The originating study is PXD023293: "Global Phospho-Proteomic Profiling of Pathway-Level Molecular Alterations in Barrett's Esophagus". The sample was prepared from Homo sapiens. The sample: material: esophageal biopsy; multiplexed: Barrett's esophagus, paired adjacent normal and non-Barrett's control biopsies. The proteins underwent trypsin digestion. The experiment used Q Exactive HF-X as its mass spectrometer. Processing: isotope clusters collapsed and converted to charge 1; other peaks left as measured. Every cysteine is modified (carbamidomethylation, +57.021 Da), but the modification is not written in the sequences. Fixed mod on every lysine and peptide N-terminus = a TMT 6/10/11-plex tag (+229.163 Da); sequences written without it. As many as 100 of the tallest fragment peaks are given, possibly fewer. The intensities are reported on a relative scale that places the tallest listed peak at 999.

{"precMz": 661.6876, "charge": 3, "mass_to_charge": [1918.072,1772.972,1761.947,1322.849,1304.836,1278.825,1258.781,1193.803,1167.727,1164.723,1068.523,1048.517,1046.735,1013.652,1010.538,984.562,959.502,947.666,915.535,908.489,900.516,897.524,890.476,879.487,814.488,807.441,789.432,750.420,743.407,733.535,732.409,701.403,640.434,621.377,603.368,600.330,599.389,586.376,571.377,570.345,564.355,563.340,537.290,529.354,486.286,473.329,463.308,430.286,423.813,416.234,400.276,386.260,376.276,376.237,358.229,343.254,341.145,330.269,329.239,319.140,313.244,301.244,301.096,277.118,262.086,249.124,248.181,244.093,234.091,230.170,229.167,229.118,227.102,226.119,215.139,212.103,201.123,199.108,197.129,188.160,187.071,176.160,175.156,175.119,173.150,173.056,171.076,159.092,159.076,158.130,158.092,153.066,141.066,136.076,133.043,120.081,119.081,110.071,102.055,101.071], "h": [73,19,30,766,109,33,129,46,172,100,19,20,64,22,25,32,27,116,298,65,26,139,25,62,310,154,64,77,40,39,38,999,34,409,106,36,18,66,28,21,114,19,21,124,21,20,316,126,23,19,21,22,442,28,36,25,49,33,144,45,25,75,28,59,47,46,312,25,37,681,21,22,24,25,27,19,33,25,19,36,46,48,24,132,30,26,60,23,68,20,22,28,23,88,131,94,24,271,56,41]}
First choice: VTVGDITCTGEGTSK
Confidence: 0.99
Alternatives: none
Precursor error: +0.7 ppm
Bond coverage: 14 of 14
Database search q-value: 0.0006
Protein: Interferon-inducible double-stranded RNA-dependent protein kinase activator A (PRKRA, O75569)
Position in protein: 70-84
Assigned peaks:
102.055  E immonium
133.043  C(cam) immonium
141.066  int. TG-H2O
159.076  int. TG
173.056  int. GD
187.071  int. GE
197.129  int. IT-H2O
201.123  int. TV
215.139  int. IT
229.118  int. DI
230.170  whole tag
234.091  int. TC-CO
244.093  int. GEG
262.086  int. TC
301.244  a1
329.239  b1
376.276  y1
430.286  b2
463.308  y2
529.354  b3
564.355  y3
586.376  b4
603.368  y4-H2O
621.377  y4
701.403  b5
732.409  y5-H2O
750.420  y5
789.432  y6-H2O
807.441  y6
814.488  b6
890.476  y7-H2O
897.524  b7-H2O
908.489  y7
915.535  b7
1068.523  y8